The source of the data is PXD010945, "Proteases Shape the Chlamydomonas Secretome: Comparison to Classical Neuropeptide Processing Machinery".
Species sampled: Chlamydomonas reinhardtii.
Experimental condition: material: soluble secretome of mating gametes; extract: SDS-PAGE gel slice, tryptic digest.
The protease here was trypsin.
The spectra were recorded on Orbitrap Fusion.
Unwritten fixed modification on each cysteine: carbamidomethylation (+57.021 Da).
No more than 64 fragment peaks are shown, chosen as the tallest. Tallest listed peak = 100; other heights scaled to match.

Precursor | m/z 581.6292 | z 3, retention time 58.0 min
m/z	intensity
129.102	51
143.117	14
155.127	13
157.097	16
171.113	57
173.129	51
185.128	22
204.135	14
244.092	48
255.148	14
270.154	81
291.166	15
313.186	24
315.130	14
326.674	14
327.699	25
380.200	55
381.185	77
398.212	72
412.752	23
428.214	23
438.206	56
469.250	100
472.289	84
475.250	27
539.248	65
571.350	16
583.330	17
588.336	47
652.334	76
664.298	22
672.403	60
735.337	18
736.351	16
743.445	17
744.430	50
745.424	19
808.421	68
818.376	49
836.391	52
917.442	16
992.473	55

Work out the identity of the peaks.
y2 204.135, y3 291.166, y5 539.248, y6 652.334, y6++ 326.674, y8 808.421, b4 438.206, b6 664.298, b7 735.337, b8 836.391, b10 992.473, y1-H2O 129.102, y5-CH4SO 475.250, y6-CH4SO 588.336, b8-H2O 818.376, b9-H2O 917.442

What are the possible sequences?
#1 TQAHPEATVGVLTM[Oxidation]SGK (secure)

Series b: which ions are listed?
b4, b6, b7, b8 and b10.

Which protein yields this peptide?
26S proteasome non-ATPase regulatory subunit 4 homolog (CHLRE_16g663500v5, A0A2K3CTP8), residues 39 to 55.

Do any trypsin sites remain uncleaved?
Missed cleavages: none.